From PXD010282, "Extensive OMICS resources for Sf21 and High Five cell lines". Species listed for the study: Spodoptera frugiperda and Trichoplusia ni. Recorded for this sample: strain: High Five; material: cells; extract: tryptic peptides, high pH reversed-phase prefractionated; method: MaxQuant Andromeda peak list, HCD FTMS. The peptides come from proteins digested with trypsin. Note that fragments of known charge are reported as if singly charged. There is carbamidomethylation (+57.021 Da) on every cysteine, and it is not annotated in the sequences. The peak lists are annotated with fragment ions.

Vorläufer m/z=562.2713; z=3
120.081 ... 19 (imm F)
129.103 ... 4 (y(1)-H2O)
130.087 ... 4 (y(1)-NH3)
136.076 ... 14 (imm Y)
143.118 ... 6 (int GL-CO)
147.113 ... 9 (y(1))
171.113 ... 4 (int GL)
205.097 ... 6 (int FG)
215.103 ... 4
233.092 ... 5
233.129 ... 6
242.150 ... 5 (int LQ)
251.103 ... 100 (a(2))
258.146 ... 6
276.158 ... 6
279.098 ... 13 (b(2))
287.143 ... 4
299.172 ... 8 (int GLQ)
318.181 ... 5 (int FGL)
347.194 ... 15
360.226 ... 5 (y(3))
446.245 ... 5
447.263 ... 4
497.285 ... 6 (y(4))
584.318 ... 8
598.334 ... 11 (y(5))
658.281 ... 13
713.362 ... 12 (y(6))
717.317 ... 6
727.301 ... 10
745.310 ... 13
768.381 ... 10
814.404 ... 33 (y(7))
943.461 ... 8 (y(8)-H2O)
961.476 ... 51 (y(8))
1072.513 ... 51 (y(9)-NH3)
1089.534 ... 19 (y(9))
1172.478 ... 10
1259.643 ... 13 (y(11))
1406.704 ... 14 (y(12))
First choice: DYFGLQFTDTHNVK - almost certain
Modifications: none | Monoisotopic mass: 1683.7893 Da | Precursor mass error: +1.7 ppm | Intensity explained: 77% | Bonds covered: 10 of 13